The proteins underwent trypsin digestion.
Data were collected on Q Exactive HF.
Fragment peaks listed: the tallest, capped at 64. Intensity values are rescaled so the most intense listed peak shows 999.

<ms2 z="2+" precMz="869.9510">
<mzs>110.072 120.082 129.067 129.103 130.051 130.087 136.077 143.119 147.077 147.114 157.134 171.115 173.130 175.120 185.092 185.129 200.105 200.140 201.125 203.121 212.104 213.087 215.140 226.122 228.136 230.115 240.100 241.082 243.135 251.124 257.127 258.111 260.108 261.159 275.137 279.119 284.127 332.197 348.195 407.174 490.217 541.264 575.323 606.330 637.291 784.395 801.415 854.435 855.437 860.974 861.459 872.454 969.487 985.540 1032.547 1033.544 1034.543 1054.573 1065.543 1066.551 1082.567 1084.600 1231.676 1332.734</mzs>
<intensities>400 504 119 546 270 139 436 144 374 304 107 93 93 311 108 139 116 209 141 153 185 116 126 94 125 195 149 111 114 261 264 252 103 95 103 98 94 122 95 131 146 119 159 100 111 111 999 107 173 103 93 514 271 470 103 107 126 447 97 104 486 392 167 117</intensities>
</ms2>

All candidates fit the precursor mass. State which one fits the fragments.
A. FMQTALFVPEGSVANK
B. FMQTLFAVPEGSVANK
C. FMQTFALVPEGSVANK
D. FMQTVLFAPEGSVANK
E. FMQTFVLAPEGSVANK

E: FMQTFVLAPEGSVANK.

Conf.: 99%
Annotation:
- 147.114: y1
- 261.159: y2
- 332.197: y3
- 575.323: y6
- 801.415: y8
- 872.454: y9
- 985.540: y10
- 1084.600: y11
- 1231.676: y12
- 1332.734: y13
- 279.119: b2
- 407.174: b3
- 129.103: y1-H2O
- 130.087: y1-NH3
- 784.395: y8-NH3
- 854.435: y9-H2O
- 855.437: y9-NH3
- 490.217: b4-H2O
- 637.291: b5-H2O
- 251.124: a2
- 284.127: internal PEG
- 348.195: internal TFV
- 541.264: internal PEGSVA
- 120.082: imm F